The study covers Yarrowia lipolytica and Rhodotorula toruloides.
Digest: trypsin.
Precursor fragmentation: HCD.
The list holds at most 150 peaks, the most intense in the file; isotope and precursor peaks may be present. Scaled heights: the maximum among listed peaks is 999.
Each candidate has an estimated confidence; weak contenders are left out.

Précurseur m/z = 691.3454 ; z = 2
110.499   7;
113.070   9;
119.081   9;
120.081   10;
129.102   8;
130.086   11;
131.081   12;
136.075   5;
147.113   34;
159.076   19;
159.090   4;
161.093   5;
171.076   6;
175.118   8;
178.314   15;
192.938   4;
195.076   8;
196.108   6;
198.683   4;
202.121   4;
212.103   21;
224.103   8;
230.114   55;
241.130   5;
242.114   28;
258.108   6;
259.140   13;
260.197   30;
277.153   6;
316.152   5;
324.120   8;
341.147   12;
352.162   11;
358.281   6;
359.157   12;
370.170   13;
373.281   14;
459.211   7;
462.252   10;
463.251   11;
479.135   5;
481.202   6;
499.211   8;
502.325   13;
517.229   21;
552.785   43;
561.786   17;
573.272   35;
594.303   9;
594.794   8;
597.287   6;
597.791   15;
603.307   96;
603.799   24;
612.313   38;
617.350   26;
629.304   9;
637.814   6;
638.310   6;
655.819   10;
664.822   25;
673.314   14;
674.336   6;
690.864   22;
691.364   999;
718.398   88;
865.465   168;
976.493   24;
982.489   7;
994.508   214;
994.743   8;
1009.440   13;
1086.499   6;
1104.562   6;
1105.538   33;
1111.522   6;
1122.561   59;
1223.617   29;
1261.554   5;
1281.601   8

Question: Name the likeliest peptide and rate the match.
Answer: ASTQQ[+0.9840]FTDEILK
P(correct): 99%
Other possibilities: n/a

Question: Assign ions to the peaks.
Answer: 147.11 y1; 260.20 y2; 373.28 y3; 502.33 y4; 617.35 y5; 718.40 y6; 865.47 y7; 994.51 y8; 1122.56 y9; 561.79 y9^2; 1223.62 y10; 612.31 y10^2; 655.82 y11^2; 159.08 b2; 517.23 b5; 129.10 y1-18; 130.09 y1-17; 976.49 y8-18; 1104.56 y9-18; 1105.54 y9-17; 552.79 y9-18^2; 603.31 y10-18^2; 603.80 y10-17^2; 242.11 b3-18; 370.17 b4-18; 499.21 b5-18; 131.08 a2; 212.10 int(TQ-18); 230.11 int(TQ); 258.11 int(QQ[+0.9840]); 341.15 int(TQQ[+0.9840]-18); 359.16 int(TQQ[+0.9840]); 459.21 int(TDEI); 120.08 imm. F

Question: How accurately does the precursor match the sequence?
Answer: theoretical_mz=691.3459; error=-0.7 ppm.

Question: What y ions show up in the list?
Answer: y1, y2, y3, y4, y5, y6, y7, y8, y9, y10 and y11.